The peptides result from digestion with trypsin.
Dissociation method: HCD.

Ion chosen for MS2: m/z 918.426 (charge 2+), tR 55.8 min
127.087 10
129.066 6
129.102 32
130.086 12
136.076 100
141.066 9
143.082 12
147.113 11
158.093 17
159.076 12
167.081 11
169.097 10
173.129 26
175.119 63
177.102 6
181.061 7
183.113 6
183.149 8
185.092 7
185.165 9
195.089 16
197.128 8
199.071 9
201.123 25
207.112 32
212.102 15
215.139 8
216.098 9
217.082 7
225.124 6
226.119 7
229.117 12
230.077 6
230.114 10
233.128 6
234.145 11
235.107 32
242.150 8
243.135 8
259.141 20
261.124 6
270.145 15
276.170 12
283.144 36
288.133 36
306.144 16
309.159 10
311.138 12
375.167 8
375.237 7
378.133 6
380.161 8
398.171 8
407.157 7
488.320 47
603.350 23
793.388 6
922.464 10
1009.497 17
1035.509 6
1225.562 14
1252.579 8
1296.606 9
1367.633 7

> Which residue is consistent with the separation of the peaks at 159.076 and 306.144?
The residue mass of phenylalanine (F) is 147.068, which matches the gap of 147.068.

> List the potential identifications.
ASFYAASESGFDDLVTR (99%)

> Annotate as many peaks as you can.
- 136.08: Imm-Y
- 175.12: y1
- 488.32: y4
- 288.13: b3-H2O
- 283.14: internal-FY-CO
- 235.11: internal-SF
- 207.11: internal-SF-CO
- 173.13: internal-VT-CO
- 201.12: internal-VT
- 603.35: y5
- 259.14: y2-NH3
- 158.09: y1-NH3
- 1009.50: y9
- 306.14: b3
- 212.10: internal-AAS-H2O
- 1225.56: y11
- 311.14: internal-FY
- 229.12: internal-DL
- 143.08: internal-AA
- 276.17: y2
- 159.08: b2
- 922.46: y8
- 230.11: internal-AAS
- 1296.61: y12
- 199.07: internal-SE-H2O
- 141.07: b2-H2O
- 380.16: internal-SFY-H2O
- 398.17: internal-SFY
- 217.08: internal-SE
- 1367.63: y13
- 407.16: internal-SGFD
- 375.24: y3
- 183.11: internal-VT-H2O

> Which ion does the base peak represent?
At m/z 136.076 the ion is Imm-Y, which denotes the immonium ion of tyrosine.

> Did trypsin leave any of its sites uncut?
None present.

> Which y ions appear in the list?
y1, y2, y3, y4, y5, y8, y9, y11, y12 and y13.